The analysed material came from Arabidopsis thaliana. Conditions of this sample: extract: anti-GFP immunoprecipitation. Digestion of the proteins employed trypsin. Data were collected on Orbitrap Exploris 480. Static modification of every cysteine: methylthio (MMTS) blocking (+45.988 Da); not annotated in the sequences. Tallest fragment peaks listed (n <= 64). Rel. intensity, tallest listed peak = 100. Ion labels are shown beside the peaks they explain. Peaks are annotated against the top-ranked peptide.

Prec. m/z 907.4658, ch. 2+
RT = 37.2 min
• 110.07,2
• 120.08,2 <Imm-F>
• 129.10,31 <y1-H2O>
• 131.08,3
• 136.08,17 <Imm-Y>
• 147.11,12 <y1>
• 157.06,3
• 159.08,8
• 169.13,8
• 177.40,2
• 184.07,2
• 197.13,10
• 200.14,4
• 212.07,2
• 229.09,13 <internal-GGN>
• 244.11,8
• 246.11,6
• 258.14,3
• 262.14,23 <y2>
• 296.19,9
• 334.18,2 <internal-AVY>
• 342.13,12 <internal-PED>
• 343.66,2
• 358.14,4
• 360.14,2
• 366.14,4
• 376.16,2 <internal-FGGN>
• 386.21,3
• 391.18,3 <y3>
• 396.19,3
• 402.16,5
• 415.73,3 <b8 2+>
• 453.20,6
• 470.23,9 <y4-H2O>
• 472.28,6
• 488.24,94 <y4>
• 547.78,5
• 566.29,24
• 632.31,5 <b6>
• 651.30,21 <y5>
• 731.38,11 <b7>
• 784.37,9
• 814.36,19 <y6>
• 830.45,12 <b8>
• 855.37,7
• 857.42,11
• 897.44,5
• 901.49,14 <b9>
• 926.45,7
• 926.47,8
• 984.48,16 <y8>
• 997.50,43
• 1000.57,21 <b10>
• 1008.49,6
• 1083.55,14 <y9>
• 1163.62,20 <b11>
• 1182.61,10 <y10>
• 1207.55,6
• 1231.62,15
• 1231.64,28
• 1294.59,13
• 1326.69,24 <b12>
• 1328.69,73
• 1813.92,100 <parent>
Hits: {"KFGGNQVVAVYYPEDK": 0.90}
Calculated mass: 1812.9046 Da
Mass error: +6.8 ppm
Share of listed intensity explained: 58%
Precursor neutral mass: 1812.917 Da